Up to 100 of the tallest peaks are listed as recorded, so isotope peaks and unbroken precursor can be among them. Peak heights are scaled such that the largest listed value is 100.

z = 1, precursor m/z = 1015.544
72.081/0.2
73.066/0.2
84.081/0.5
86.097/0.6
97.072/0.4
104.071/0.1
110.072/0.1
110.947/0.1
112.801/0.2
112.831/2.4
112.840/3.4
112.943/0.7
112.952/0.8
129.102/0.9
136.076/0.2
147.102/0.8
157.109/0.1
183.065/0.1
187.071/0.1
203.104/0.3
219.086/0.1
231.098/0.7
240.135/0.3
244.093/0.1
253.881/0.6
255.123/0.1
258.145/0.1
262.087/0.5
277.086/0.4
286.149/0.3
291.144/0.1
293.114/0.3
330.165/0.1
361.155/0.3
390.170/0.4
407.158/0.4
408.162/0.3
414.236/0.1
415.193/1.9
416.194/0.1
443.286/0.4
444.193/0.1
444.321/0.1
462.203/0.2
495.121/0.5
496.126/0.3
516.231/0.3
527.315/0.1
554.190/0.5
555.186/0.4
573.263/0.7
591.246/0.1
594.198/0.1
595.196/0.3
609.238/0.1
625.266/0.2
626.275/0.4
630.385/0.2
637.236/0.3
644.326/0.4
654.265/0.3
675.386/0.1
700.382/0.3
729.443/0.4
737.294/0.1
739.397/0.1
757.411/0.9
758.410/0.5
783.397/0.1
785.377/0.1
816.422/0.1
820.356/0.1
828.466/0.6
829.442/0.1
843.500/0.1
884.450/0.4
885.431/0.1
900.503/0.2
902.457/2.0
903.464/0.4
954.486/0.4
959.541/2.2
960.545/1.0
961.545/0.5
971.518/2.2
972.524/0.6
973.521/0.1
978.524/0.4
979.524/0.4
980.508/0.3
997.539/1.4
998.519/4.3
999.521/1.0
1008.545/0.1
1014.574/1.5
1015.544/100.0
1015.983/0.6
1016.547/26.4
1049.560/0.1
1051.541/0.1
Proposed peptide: REEGTPLTL
Probability: 0.99
PTMs: none
Calculated monoisotopic mass: 1014.5346 Da
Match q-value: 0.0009
Protein match: Nucleolar complex protein 2 homolog (NOC2L, Q9Y3T9)
Location: 609-617
Species: Homo sapiens
Residues the ladder does not order: R1-E2, G4-T5, P6-L7
What each peak is: 443.29 y4, 286.15 b2, 415.19 b3, 573.26 b5, 783.40 b7, 884.45 b8, 997.54 precursor-18, 998.52 precursor-17, 1015.54 precursor, 86.10 imm(L/I), 416.19 b3 M+1, 999.52 precursor-17 M+1, 1016.55 precursor M+1

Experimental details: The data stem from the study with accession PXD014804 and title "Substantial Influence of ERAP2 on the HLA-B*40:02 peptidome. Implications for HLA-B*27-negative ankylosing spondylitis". Sample origin: Homo sapiens. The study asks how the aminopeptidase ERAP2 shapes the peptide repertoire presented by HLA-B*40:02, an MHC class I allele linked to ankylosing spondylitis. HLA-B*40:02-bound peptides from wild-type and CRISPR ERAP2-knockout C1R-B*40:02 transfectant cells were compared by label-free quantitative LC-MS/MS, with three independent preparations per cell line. The peptides were not produced by a protease digestion step. Which instrument and fragmentation? Q Exactive and HCD.